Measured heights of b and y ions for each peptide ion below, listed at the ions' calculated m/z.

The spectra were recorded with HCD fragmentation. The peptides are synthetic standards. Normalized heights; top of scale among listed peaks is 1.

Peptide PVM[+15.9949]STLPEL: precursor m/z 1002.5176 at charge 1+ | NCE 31
197.128 (0.16) (b2)
344.164 (1.00) (b3)
358.197 (0.34) (y3)
431.196 (0.46) (b4)
471.281 (0.12) (y4)
532.244 (0.44) (b5)
645.328 (0.27) (b6)

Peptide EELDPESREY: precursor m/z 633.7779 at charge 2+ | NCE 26
182.081 (0.02) (y1)
259.092 (0.23) (b2)
372.177 (0.04) (b3)
390.680 (0.41) (y6^2)
448.193 (0.05) (y7^2)
467.225 (0.02) (y3)
487.203 (0.07) (b4)
504.735 (0.02) (y8^2)
554.257 (0.11) (y4)
683.299 (0.04) (y5)
780.352 (1.00) (y6)
895.379 (0.29) (y7)
1008.463 (0.20) (y8)
1085.475 (0.01) (b9)

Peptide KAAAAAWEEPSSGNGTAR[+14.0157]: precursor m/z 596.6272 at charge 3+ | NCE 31
189.135 (0.12) (y1)
260.172 (0.03) (y2)
266.646 (0.01) (y5^2)
271.176 (0.03) (b3)
335.687 (0.07) (b7^2)
342.214 (0.06) (b4)
361.219 (0.04) (y3)
382.188 (0.02) (y8^2)
400.208 (0.04) (b8^2)
413.251 (0.13) (b5)
418.241 (0.17) (y4)
430.715 (0.91) (y9^2)
464.730 (0.01) (b9^2)
484.288 (0.35) (b6)
532.284 (0.16) (y5)
589.305 (0.38) (y6)
600.288 (0.02) (b12^2)
670.367 (0.40) (b7)
676.337 (0.45) (y7)
688.315 (0.01) (y13^2)
763.369 (0.51) (y8)
799.410 (0.43) (b8)
860.422 (1.00) (y9)
928.452 (0.51) (b9)
989.465 (0.11) (y10)
1112.537 (0.01) (b11)
1118.507 (0.03) (y11)

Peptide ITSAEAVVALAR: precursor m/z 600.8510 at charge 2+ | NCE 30
175.119 (0.03) (y1)
215.139 (0.40) (b2)
246.156 (0.07) (y2)
302.171 (0.03) (b3)
359.240 (0.08) (y3)
373.208 (0.03) (b4)
430.277 (0.24) (y4)
502.251 (0.03) (b5)
529.346 (0.48) (y5)
544.309 (0.02) (y11^2)
573.288 (0.05) (b6)
628.414 (0.40) (y6)
672.356 (0.03) (b7)
699.451 (0.58) (y7)
828.494 (0.44) (y8)
899.531 (0.26) (y9)
986.563 (1.00) (y10)
1087.611 (0.24) (y11)

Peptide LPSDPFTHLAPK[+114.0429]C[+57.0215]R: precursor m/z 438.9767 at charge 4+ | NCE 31
168.078 (0.05) (y2^2)
175.119 (0.16) (y1)
211.144 (0.15) (b2)
335.150 (0.69) (y2)
337.674 (0.44) (y4^2)
413.203 (0.21) (b4)
447.568 (0.21) (y10^3)
448.219 (0.53) (b8^2)
498.264 (0.19) (y7^2)
504.761 (0.07) (b9^2)
510.256 (0.06) (b5)
540.280 (0.07) (b10^2)
547.272 (0.26) (y13^3)
548.788 (0.15) (y8^2)
577.287 (0.12) (y3)
622.322 (0.11) (y9^2)
670.848 (0.76) (y10^2)
674.340 (1.00) (y4)
728.362 (0.18) (y11^2)
745.377 (0.63) (y5)
771.878 (0.30) (y12^2)
858.461 (0.32) (y6)
895.431 (0.07) (b8)
995.520 (0.09) (y7)
1096.568 (0.04) (y8)

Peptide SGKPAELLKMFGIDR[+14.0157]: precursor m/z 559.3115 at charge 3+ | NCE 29
189.135 (0.05) (y1)
273.156 (0.05) (b3)
440.739 (0.08) (y7^2)
441.246 (0.01) (b5)
474.267 (0.13) (y4)
497.281 (0.01) (y8^2)
528.299 (0.05) (b10^2)
553.823 (0.03) (y9^2)
570.288 (0.03) (b6)
601.834 (0.01) (b11^2)
618.344 (0.01) (y10^2)
621.336 (0.19) (y5)
653.863 (0.05) (y11^2)
683.372 (0.08) (b7)
702.389 (1.00) (y12^2)
752.376 (0.26) (y6)
766.437 (0.03) (y13^2)
796.456 (0.11) (b8)
880.471 (0.10) (y7)
924.551 (0.02) (b9)
993.555 (0.04) (y8)
1106.639 (0.02) (y9)

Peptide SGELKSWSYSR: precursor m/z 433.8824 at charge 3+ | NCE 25
145.061 (0.34) (b2)
175.119 (0.07) (y1)
213.111 (0.03) (y3^2)
256.627 (0.06) (y4^2)
262.151 (0.18) (y2)
274.103 (0.15) (b3)
387.187 (0.02) (b4)
394.701 (0.02) (b7^2)
425.214 (0.40) (y3)
457.230 (0.36) (y7^2)
512.246 (0.60) (y4)
513.772 (0.46) (y8^2)
515.282 (0.08) (b5)
578.293 (0.41) (y9^2)
602.314 (0.10) (b6)
606.804 (1.00) (y10^2)
698.326 (0.19) (y5)
785.358 (0.66) (y6)
788.394 (0.05) (b7)
875.426 (0.03) (b8)
913.453 (0.07) (y7)

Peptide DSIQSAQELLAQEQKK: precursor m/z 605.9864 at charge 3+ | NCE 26
147.113 (0.02) (y1)
203.066 (0.10) (b2)
316.150 (0.05) (b3)
403.266 (0.01) (y3)
444.209 (0.02) (b4)
531.241 (0.01) (b5)
532.309 (0.02) (y4)
543.811 (0.02) (y9^2)
607.841 (0.06) (y10^2)
643.359 (0.18) (y11^2)
660.367 (0.03) (y5)
686.875 (0.88) (y12^2)
731.405 (0.09) (y6)
750.904 (1.00) (y13^2)
807.446 (0.27) (y14^2)
844.489 (0.06) (y7)
957.573 (0.03) (y8)
1086.615 (0.03) (y9)

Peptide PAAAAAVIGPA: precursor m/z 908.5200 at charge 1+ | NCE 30
169.097 (0.04) (b2)
187.108 (0.05) (y2)
240.134 (0.16) (b3)
244.129 (0.05) (y3)
311.171 (0.28) (b4)
357.213 (0.02) (y4)
382.208 (0.39) (b5)
453.246 (1.00) (b6)
552.314 (0.80) (b7)
665.398 (0.14) (b8)
722.420 (0.08) (b9)